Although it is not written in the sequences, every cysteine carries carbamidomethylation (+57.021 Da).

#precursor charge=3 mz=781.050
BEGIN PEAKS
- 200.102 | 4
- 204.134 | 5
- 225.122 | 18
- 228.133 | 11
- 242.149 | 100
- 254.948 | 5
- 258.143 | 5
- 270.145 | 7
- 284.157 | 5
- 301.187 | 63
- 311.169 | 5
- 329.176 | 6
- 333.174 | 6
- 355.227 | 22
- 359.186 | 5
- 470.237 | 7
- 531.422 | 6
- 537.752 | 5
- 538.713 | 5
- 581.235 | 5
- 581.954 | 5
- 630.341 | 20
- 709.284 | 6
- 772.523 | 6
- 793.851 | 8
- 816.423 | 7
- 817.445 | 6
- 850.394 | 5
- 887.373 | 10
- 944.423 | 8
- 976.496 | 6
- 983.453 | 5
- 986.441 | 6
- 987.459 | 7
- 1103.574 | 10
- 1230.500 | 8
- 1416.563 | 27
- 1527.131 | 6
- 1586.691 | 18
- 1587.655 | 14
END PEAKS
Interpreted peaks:
333.174: y3 +GEK
470.237: y4 +H
887.373: y7 +CQE
986.441: y8 +V
1230.500: y10 +ED
1416.563: y12 +GE
1586.691: y14 +GL
793.851: y14^2
850.394: y15^2 +L
944.423: y17^2 +ST
242.149: b2 +LQ
258.143: y2-18
225.122: b2-17
228.133: int GLG
Proposed peptide: LQLVSTLGLGEEDVCQEHGEK, probability 99%
PTMs: only the fixed ones | Calculated mass: 2340.1267 Da | Residues whose order the peaks leave open: L1-Q2, L3-V4, S5-T6, G8-L9, G10-E11, E12-D13, C15-E17, G19-K21

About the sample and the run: Sample species: Homo sapiens. Conditions of this sample: material: cord blood-derived erythroid cells; method: label-free, Q Exactive. The digest was prepared with trypsin. Fragment ions were generated by HCD.